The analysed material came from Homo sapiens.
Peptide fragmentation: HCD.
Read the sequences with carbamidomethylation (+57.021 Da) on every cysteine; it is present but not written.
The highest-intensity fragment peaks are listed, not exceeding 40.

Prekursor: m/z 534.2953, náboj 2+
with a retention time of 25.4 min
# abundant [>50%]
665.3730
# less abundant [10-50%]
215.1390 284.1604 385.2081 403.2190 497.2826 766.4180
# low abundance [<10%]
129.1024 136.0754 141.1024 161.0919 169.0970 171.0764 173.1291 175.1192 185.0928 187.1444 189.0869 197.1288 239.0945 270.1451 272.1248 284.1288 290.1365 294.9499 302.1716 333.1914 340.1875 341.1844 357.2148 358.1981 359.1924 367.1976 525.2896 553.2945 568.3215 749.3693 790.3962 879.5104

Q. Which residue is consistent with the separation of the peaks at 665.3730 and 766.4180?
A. Observed difference: 101.0450. Matching residue: threonine (T). Residue mass: 101.0477.

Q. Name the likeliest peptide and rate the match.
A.
#1 TSLTPAPPQR (confident, 99%)

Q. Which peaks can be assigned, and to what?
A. 141.1024 = int PA-CO, 161.0919 = a2, 169.0970 = int PA, 171.0764 = b2-H2O, 175.1192 = y1, 187.1444 = int LT-CO, 189.0869 = b2, 197.1288 = int LT-H2O, 215.1390 = int LT, 270.1451 = int TPA, 284.1604 = b3-H2O, 302.1716 = b3, 333.1914 = y6(2+), 367.1976 = int TPAP, 385.2081 = b4-H2O, 403.2190 = b4, 497.2826 = y4, 525.2896 = prec-H2O(2+), 553.2945 = b6-H2O, 568.3215 = y5, 665.3730 = y6, 766.4180 = y7, 879.5104 = y8

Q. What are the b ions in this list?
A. b2, b3 and b4.